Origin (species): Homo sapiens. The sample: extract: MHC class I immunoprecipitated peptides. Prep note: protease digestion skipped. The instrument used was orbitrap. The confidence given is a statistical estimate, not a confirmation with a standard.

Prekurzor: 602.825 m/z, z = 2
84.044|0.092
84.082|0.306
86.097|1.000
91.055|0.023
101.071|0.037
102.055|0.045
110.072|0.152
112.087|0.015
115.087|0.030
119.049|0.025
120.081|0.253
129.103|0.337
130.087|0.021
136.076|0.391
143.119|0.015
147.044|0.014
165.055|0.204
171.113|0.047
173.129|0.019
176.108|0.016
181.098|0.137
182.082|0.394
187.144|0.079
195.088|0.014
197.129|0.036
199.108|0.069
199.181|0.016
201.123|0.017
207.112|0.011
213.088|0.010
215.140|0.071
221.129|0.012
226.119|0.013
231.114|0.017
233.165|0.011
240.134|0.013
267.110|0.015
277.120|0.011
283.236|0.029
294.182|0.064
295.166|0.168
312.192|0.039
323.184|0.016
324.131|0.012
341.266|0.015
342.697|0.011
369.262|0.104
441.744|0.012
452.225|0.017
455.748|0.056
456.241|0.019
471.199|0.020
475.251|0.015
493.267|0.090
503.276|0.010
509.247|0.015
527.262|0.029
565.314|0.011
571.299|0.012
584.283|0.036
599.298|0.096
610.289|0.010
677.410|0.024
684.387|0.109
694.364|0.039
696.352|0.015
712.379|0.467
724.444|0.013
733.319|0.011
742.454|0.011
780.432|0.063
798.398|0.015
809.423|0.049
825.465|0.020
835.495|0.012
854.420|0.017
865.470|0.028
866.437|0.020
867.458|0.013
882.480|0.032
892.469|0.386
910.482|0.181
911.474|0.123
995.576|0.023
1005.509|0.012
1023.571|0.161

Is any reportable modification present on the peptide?
None.

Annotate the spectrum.
84.044 immonium E-H2O, 84.082 immonium K-NH3, 86.097 immonium L/I, 102.055 immonium E, 110.072 immonium H, 120.081 immonium F, 136.076 immonium Y, 171.113 int(PT-CO), 181.098 int(PT-H2O), 182.082 y1, 187.144 int(TL-CO), 195.088 int(GH), 197.129 int(TL-H2O), 199.108 int(PT), 215.140 int(TL), 267.110 int(HE), 277.120 int(EF), 294.182 int(IPT-H2O), 295.166 y2, 312.192 int(IPT), 323.184 b3, 324.131 int(GHE), 452.225 b4, 455.748 b8²⁺, 471.199 int(GHEF), 475.251 y4-H2O, 493.267 y4, 503.276 b9-H2O²⁺, 527.262 int(HEFI), 571.299 a5, 599.298 b5, 684.387 a6, 694.364 b6-H2O, 712.379 b6, 809.423 b7, 892.469 b8-H2O, 910.482 b8, 995.576 a9, 1023.571 b9

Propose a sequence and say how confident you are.
KGHEFIPTLY - high, 99%

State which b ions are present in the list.
b3, b4, b5, b6, b7, b8 and b9.

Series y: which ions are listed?
y1, y2 and y4.

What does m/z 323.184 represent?
That's b3 at m/z 323.184, in other words the first 3 residues (KGH), charge 1+.